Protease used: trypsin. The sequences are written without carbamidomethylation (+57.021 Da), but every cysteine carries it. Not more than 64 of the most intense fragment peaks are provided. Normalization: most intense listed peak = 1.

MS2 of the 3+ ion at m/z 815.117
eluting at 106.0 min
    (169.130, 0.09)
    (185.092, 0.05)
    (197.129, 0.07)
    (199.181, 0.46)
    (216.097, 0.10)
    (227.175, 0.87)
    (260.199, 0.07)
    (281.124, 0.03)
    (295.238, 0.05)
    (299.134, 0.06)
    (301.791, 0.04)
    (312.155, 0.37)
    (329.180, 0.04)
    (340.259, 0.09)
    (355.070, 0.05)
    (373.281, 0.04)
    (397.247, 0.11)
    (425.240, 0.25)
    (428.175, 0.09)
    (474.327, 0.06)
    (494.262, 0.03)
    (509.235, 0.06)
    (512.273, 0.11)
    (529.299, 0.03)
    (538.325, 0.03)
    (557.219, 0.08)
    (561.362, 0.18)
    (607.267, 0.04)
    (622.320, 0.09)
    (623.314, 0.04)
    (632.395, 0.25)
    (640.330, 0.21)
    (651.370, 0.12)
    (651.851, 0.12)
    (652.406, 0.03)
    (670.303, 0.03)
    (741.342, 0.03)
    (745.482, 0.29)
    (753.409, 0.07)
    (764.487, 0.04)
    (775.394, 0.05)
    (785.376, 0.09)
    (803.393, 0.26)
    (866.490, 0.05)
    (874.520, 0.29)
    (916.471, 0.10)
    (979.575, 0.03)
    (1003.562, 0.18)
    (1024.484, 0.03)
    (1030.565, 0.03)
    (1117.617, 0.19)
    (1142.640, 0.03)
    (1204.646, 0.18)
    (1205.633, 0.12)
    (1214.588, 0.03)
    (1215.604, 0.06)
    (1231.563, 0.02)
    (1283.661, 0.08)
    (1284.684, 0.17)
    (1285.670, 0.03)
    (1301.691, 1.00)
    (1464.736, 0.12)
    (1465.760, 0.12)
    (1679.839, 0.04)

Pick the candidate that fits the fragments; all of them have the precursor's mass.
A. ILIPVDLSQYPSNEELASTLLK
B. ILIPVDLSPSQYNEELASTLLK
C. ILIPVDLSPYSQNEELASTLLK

Answer: A
Ion types: b and y; matched: 18 for A, 13 for B and 13 for C.

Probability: 0.99
Matched peaks:
* 185.09 = internal PS
* 197.13 = internal PV
* 199.18 = a2
* 216.10 = internal SQ
* 227.18 = b2
* 260.20 = y2
* 281.12 = internal PSN-H2O
* 299.13 = internal PSN
* 312.16 = internal PVD
* 329.18 = internal LSQ
* 340.26 = b3
* 373.28 = y3
* 425.24 = internal IPVD
* 428.18 = internal PSNE
* 474.33 = y4
* 512.27 = internal PVDLS
* 557.22 = internal PSNEE
* 561.36 = y5
* 632.40 = y6
* 640.33 = internal PVDLSQ
* 670.30 = internal PSNEEL
* 745.48 = y7
* 764.49 = b7
* 874.52 = y8
* 979.58 = b9
* 1003.56 = y9
* 1117.62 = y10
* 1142.64 = b10
* 1204.65 = y11
* 1283.66 = y12-H2O
* 1284.68 = y12-NH3
* 1301.69 = y12
* 1464.74 = y13
* 1679.84 = y15